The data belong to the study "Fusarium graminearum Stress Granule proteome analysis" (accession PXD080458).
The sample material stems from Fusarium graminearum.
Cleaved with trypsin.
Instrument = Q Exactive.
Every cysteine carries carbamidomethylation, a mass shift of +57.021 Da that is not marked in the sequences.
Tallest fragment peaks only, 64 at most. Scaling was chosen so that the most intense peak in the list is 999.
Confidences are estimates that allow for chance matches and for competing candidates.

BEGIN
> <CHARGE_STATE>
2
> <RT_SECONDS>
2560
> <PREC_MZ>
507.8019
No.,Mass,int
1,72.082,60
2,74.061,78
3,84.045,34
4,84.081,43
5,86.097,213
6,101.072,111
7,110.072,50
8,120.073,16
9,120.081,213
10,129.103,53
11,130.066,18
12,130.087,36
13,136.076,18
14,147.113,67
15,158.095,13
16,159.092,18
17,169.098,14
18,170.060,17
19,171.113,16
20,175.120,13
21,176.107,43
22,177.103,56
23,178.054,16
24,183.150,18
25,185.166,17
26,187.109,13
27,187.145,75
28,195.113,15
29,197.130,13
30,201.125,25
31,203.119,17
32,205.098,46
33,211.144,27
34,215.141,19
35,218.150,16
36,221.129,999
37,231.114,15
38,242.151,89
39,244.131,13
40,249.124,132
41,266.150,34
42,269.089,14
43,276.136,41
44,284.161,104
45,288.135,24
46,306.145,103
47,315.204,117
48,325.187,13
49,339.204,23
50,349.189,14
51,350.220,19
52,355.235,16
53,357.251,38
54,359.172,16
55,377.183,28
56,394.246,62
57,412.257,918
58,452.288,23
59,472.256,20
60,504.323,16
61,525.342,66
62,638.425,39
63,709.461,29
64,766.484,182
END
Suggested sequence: TFGALLPPAK 0.99
Calculated mass: 1013.5910 Da
Backbone bonds with an ion: 8 of 9
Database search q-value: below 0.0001
Precursor neutral mass: 1013.589 Da
Order not fixed by the main ion series: T1-F2
Peak annotations: 147.113: y1, 218.150: y2, 315.204: y3, 412.257: y4, 525.342: y5, 638.425: y6, 709.461: y7, 355.235: y7^2+, 766.484: y8, 249.124: b2, 306.145: b3, 377.183: b4, 129.103: y1-H2O, 130.087: y1-NH3, 201.125: y2-NH3, 394.246: y4-H2O, 231.114: b2-H2O, 288.135: b3-H2O, 359.172: b4-H2O, 472.256: b5-H2O, 74.061: a1, 221.129: a2, 349.189: a4, 169.098: PA internal, 177.103: FG-CO internal, 183.150: LP-CO internal, 195.113: PP internal, 205.098: FG internal, 211.144: LP internal, 242.151: GAL internal, 266.150: PPA internal, 276.136: FGA internal, 84.081: imm. K-NH3, 86.097: imm. L/I, 120.081: imm. F